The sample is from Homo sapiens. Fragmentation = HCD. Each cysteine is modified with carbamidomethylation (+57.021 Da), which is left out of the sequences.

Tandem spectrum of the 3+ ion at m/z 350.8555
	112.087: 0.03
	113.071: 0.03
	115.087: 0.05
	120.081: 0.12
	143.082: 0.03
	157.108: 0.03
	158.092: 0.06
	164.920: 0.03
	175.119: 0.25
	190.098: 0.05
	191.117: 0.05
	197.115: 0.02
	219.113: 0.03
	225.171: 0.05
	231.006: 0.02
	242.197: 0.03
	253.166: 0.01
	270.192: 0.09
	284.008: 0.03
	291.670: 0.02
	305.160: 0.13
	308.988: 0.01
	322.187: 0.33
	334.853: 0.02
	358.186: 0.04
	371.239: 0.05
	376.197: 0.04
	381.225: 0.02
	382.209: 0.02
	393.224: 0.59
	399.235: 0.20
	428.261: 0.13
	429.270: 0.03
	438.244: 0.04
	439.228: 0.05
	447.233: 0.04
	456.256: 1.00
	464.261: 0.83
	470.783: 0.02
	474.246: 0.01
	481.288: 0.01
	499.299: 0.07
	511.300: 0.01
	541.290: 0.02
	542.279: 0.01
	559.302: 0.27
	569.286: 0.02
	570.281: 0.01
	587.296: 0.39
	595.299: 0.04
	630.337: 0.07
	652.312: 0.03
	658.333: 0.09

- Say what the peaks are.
  y_1 +R = 175.12, y_2 +F = 322.19, y_3 +A = 393.22, y_3²⁺ = 197.12, y_4 +A = 464.26, y_5 +M = 595.30, b_2 +RL = 270.19, b_3 +E = 399.24, b_4 +G = 456.26, b_5 +M = 587.30, b_6 +A = 658.33, y_1-H2O = 157.11, y_1-NH3 = 158.09, y_2-NH3 = 305.16, y_3-NH3 = 376.20, y_4-NH3 = 447.23, b_2-NH3 = 253.17, b_3-H2O = 381.23, b_3-NH3 = 382.21, b_3-H2O²⁺ = 191.12, b_4-H2O = 438.24, b_4-NH3 = 439.23, b_5-H2O = 569.29, a_2 = 242.20, a_3 = 371.24, a_4 = 428.26, a_5 = 559.30, a_6 = 630.34, int AA-CO = 115.09, int AA = 143.08, int AF = 219.11, immonium R-NH3 = 112.09, immonium F = 120.08

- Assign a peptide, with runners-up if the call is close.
  RLEGMAAFR [secure, 99%]